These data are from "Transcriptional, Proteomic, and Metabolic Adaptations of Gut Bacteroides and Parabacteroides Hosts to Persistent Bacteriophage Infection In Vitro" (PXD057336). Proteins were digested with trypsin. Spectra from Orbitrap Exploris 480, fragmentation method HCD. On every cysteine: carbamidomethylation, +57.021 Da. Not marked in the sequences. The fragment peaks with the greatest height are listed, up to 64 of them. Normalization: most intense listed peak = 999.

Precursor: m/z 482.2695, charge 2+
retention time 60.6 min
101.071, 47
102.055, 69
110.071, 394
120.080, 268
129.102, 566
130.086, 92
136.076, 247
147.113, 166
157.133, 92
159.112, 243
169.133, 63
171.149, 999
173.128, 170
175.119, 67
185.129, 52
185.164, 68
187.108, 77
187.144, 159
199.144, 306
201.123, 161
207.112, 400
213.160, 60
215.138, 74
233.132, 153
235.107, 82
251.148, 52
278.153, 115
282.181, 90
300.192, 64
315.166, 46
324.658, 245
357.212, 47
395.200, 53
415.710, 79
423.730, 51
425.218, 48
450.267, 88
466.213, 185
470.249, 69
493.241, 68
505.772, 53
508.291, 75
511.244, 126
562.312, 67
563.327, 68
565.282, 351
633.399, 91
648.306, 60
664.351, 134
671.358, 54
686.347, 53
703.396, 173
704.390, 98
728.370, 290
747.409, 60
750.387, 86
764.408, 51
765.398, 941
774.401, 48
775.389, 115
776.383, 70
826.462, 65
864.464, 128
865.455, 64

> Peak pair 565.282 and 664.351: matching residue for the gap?
They sit 99.069 apart, and that matches valine (V) (residue mass 99.068).

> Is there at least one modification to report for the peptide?
Modifications to report: none.

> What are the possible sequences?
{"VVTVVGMMK": "99%"}

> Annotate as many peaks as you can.
129.10 (y1-H2O) | 130.09 (y1-NH3) | 147.11 (y1) | 171.15 (a2) | 199.14 (b2) | 278.15 (y2) | 282.18 (b3-H2O) | 300.19 (b3) | 357.21 (TVVG internal) | 423.73 (y8-H2O 2+) | 466.21 (y4) | 565.28 (y5) | 664.35 (y6) | 765.40 (y7) | 864.46 (y8)

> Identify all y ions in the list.
y1, y2, y4, y5, y6, y7 and y8.